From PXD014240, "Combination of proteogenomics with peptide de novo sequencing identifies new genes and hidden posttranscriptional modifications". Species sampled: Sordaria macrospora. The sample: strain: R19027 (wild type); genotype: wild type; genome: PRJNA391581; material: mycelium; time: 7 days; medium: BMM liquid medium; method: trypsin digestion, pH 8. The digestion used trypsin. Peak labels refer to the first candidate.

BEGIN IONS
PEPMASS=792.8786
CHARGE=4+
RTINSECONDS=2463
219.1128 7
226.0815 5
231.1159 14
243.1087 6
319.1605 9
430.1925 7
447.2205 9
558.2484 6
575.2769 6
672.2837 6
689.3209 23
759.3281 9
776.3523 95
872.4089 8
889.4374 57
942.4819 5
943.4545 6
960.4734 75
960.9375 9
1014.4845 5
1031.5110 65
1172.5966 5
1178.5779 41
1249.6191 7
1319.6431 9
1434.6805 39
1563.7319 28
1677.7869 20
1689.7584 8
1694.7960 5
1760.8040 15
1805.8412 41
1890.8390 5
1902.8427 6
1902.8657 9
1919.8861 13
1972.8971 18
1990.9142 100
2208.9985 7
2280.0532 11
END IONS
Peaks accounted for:
219.1128  internal AF
231.1159  b(2)
243.1087  internal NQ
319.1605  y(3)
430.1925  y(4)-17
447.2205  y(4)
558.2484  y(5)-17
575.2769  y(5)
689.3209  y(6)
759.3281  y(7)-17
776.3523  y(7)
872.4089  y(8)-17
889.4374  y(8)
943.4545  y(9)-17
960.4734  y(9)
1014.4845  y(10)-17
1031.5110  y(10)
1172.5966  b(11)
1178.5779  y(11)
1249.6191  y(12)
1434.6805  b(13)
1563.7319  b(14)
1677.7869  b(15)
1805.8412  b(16)
1902.8427  b(17)-17
1919.8861  b(17)
1972.8971  b(18)-18
1990.9142  b(18)
2280.0532  b(21)
Peptide candidates:
#1 VMAGKKPEETTFDENQNAFAAISNQQGDK (secure, 99%)
Chemical formula: C134H210N38O49S; Theoretical neutral mass: 3167.4830 Da; Protein match: Fucose-specific lectin (SMACR_08704, A0A8S8ZP26); Organism: Sordaria macrospora; Observed mass: 3167.485 Da